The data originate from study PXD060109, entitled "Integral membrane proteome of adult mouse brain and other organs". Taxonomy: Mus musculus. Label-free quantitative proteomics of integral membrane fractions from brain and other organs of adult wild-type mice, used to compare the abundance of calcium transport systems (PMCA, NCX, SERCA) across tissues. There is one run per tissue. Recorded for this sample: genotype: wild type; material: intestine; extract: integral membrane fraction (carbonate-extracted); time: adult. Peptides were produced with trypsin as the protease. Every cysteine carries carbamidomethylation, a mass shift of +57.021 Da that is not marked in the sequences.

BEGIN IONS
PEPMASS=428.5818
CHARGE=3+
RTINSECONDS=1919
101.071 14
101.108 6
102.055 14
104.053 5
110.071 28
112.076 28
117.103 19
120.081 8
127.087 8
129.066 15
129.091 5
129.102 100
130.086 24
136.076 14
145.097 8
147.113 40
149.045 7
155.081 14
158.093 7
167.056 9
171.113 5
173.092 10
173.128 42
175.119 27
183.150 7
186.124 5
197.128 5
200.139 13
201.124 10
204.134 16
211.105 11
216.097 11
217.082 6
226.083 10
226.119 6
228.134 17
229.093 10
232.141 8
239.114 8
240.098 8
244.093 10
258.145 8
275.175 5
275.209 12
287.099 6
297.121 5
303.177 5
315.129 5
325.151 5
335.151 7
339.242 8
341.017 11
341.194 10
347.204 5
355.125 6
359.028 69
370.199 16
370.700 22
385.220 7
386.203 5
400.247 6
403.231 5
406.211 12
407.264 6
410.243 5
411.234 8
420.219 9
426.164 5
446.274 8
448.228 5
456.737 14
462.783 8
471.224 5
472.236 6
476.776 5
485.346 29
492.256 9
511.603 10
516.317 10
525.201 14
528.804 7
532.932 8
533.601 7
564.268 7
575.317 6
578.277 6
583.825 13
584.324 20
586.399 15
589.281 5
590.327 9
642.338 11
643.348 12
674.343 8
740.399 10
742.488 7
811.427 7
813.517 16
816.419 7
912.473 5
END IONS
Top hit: VQNEAK(fo)TPLKK
Confidence: 0.80
Other possibilities: VQNEAKT(fo)PLKK (prob. 0.10)
Protein match: Long-chain-fatty-acid--CoA ligase 5 (Acsl5, Q8JZR0) | Location: 362-372 | Organism: Mus musculus
Identified fragments (top candidate): 129.10 y1-H2O; 147.11 y1; 485.35 y4; 130.09 y1-NH3; 584.32 y10-NH3 2+; 228.13 b2; 813.52 y7; 586.40 y5; 102.06 imm E; 101.07 imm Q; 583.83 y10-H2O 2+; 200.14 a2; 275.21 y2; 211.11 b2-NH3; 462.78 y8-H2O 2+; 339.24 int PLK; 742.49 y6; 528.80 y9 2+; 407.26 y7 2+; 101.11 imm K; 315.13 int NEA; 297.12 int NEA-H2O; 325.15 b3-NH3; 471.22 b4